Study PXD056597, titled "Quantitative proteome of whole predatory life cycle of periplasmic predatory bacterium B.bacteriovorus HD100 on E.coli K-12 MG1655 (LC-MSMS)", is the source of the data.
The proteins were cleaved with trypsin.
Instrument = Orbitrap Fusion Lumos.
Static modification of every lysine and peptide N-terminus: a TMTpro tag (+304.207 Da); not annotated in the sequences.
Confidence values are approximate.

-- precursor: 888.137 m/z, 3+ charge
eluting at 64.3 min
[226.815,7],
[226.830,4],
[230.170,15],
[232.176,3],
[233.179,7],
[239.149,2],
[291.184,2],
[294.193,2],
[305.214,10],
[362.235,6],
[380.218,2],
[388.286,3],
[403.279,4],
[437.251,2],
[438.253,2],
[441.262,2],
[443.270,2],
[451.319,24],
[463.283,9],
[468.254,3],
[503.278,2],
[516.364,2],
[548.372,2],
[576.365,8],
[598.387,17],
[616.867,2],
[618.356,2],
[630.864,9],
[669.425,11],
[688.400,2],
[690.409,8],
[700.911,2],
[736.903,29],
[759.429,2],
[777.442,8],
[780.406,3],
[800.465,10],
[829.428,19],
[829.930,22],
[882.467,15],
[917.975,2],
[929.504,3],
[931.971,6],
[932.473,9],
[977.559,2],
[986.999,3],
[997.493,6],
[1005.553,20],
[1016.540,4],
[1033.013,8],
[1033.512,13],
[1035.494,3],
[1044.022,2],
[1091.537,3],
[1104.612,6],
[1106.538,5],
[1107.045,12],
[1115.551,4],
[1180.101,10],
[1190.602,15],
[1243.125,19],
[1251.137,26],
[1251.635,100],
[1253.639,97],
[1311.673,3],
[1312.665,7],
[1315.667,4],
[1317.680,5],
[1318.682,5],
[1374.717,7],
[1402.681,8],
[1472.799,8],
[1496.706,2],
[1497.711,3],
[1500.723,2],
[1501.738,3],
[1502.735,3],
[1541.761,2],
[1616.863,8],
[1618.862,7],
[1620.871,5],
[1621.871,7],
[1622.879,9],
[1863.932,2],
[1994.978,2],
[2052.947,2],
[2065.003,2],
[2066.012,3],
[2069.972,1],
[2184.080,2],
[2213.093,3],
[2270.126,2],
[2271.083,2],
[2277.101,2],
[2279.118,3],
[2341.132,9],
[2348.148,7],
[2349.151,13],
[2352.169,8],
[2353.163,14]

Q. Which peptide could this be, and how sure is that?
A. GTLNSVEVRPDSSSEMAFK [99%]

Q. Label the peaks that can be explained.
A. {"y(1) +K": 451.319, "y(2) +F": 598.387, "y(3) +A": 669.425, "y(4) +M": 800.465, "y(5) +E": 929.504, "y(6) +S": 1016.540, "y(8) +SS": 1190.602, "y(10) +PD": 1402.681, "y(12)^2 +VR": 829.428, "y(15)^2 +SVE": 986.999, "y(16)^2 +N": 1044.022, "b(1) +G": 362.235, "b(2) +T": 463.283, "b(3) +L": 576.365, "b(4) +N": 690.409, "b(5) +S": 777.442, "b(7) +VE": 1005.553, "b(8) +V": 1104.612, "b(9)^2 +R": 630.864, "b(11) +PD": 1472.799, "b(11)^2": 736.903, "b(15)^2": 931.971, "b(16)^2 +M": 997.493, "b(17) +A": 2065.003, "b(17)^2": 1033.013, "b(18)^2 +F": 1106.538, "y(2)-NH3^2": 291.184, "y(11)-NH3": 1541.761, "b(5)-H2O": 759.429, "a(3)": 548.372, "a(7)": 977.559, "p-NH3^3": 882.467, "VRPD internal": 468.254, "cleaved tag": 305.214, "y(12)^2 M+1": 829.930, "b(15)^2 M+1": 932.473, "b(17)^2 M+1": 1033.512, "b(18)^2 M+1": 1107.045, "b(17) M+1": 2066.012}